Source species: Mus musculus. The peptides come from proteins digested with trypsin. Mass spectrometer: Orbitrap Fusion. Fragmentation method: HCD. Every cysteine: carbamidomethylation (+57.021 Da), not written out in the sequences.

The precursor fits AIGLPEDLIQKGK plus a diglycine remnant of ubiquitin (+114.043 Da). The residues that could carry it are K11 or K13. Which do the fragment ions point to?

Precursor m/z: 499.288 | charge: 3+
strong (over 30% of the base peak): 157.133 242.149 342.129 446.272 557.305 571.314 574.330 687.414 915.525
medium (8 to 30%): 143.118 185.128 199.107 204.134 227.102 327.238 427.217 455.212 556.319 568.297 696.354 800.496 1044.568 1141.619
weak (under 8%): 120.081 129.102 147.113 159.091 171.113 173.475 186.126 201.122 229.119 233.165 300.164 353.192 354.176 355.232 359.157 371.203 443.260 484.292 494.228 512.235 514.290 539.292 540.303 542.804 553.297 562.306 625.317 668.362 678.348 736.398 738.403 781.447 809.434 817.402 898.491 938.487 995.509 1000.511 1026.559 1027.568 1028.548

Compatible with y_1 at 147.113 and y_2 at 204.134: K11. Not compatible: K13. The answer is K11, corresponding to AIGLPEDLIQK[GG]GK.

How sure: near certain
Peak identities: y_1-H2O at 129.10; internal IG-CO at 143.12; y_1 at 147.11; a_2 at 157.13; internal IG at 171.11; b_2 at 185.13; internal PE-CO at 199.11; internal DL-CO at 201.12; y_2 at 204.13; internal PE at 227.10; internal DL at 229.12; b_3 at 242.15; internal K[GG]G at 300.16; a_4 at 327.24; internal PED at 342.13; b_4 at 355.23; internal QK[GG] at 371.20; y_3 at 446.27; internal LPED at 455.21; y_4-H2O at 556.32; y_4-NH3 at 557.31; y_9-H2O++ at 562.31; internal PEDLI at 568.30; y_9++ at 571.31; y_4 at 574.33; a_7 at 668.36; b_7-H2O at 678.35; y_5 at 687.41; b_7 at 696.35; a_8 at 781.45; y_6 at 800.50; b_8 at 809.43; y_7-NH3 at 898.49; y_7 at 915.53; y_8-H2O at 1026.56; y_8 at 1044.57; y_9 at 1141.62